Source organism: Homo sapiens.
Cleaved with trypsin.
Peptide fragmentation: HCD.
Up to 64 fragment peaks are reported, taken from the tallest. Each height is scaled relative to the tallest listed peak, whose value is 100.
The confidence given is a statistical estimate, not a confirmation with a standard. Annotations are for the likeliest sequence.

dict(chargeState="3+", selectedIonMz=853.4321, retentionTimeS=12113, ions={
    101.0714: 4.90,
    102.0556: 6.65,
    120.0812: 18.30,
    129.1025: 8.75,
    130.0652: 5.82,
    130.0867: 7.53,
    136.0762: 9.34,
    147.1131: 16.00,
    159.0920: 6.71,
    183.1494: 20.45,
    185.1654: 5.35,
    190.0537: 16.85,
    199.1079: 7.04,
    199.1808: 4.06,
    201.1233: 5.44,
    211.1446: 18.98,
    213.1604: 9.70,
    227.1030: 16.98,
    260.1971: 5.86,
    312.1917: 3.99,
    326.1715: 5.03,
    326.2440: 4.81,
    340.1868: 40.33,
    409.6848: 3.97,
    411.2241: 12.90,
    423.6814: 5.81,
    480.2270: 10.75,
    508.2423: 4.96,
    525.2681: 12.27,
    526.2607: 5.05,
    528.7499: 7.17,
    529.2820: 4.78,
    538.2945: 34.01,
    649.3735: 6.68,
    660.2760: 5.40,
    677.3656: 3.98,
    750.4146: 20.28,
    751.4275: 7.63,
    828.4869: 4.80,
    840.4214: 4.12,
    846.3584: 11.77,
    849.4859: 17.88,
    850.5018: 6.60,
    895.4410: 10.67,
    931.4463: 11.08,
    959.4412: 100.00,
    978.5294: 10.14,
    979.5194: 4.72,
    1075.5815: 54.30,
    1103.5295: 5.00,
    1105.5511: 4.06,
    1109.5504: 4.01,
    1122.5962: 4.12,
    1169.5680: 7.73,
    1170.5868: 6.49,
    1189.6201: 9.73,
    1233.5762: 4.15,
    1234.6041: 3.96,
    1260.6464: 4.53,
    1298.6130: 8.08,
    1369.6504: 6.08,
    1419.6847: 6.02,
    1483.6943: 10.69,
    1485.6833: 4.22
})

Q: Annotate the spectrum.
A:
imm(Q)	101.0714
imm(E)	102.0556
imm(F)	120.0812
y1-H2O+	129.1025
y1-NH3+	130.0867
y1+	147.1131
imm(W)	159.0920
int(LP-CO)	183.1494
b1+	190.0537
int(PE-CO)	199.1079
int(VT)	201.1233
int(LP)	211.1446
int(PE)	227.1030
y2+	260.1971
int(PEV)	326.1715
int(PLE)	340.1868
int(PLEA)	411.2241
b6++	423.6814
b7++	480.2270
int(PLEAN)	525.2681
b8++	528.7499
y9-H2O++	529.2820
y9++	538.2945
y5+	649.3735
b5+	660.2760
y6+	750.4146
b6+	846.3584
y7+	849.4859
b7-CH4SO+	895.4410
a7+	931.4463
b7+	959.4412
y8+	978.5294
y9+	1075.5815
b9+	1169.5680
y10+	1189.6201
y11+	1260.6464
b10+	1298.6130
b11+	1369.6504
b12+	1483.6943

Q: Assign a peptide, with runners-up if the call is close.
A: [Acetyl]-M[Oxidation]EGQRWLPLEANPEVTNQFLK
Match confidence: very strong, 99%
Other candidates: none in contention

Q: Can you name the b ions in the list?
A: b1, b5, b6, b7, b8, b9, b10, b11 and b12.